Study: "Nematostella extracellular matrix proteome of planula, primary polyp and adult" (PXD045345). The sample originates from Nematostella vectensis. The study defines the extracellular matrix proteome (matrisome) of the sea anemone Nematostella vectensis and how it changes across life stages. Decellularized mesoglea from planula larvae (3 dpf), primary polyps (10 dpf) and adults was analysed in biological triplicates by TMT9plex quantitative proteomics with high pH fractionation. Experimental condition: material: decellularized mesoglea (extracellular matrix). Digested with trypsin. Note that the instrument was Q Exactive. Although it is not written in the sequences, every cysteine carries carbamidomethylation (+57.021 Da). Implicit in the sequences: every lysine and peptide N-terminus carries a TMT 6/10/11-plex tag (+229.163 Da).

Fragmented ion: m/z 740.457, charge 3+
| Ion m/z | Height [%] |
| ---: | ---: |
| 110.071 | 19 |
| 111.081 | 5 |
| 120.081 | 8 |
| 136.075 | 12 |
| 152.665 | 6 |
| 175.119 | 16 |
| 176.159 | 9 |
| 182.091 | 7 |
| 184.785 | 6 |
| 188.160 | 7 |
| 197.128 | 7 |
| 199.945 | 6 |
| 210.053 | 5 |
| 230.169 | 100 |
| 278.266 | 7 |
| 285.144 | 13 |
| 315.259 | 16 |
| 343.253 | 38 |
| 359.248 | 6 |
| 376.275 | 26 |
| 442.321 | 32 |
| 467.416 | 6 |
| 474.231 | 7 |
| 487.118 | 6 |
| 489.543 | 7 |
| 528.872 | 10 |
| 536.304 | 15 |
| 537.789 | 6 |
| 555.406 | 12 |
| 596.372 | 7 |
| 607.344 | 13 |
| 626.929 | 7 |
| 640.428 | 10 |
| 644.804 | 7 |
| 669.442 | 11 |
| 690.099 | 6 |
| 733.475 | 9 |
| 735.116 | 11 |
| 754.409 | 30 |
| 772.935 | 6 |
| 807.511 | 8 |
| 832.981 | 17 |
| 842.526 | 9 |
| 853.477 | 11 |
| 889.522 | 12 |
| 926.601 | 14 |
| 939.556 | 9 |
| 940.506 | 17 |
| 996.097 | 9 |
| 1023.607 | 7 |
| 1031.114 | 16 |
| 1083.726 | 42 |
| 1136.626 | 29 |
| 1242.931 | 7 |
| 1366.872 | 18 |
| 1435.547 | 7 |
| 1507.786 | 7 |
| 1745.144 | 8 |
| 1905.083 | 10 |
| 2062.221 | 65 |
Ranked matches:
* LVINGKPVSVFACK (very strong)
Modified residues: only the fixed ones
Matched intensity: 57%
Cleavages seen: 11 of 13
Protein match: Glyceraldehyde-3-phosphate dehydrogenase (NEMVEDRAFT_v1g243086, A7S5Y2)
Organism: Nematostella vectensis
Stretches of unproven order: G5-K6, P7-V8
What each peak is:
mz,ion
120.081,F immonium
197.128,internal PV
230.169,intact tag
315.259,a1
343.253,b1
359.248,y1-17
376.275,y1
442.321,b2
536.304,y2
555.406,b3
607.344,y3
640.428,b8(2+)
669.442,b4
733.475,b10(2+)
754.409,y4
832.981,y11(2+)
842.526,b12(2+)
853.477,y5
889.522,y12(2+)
940.506,y6
1083.726,b6
1136.626,y8
1366.872,b9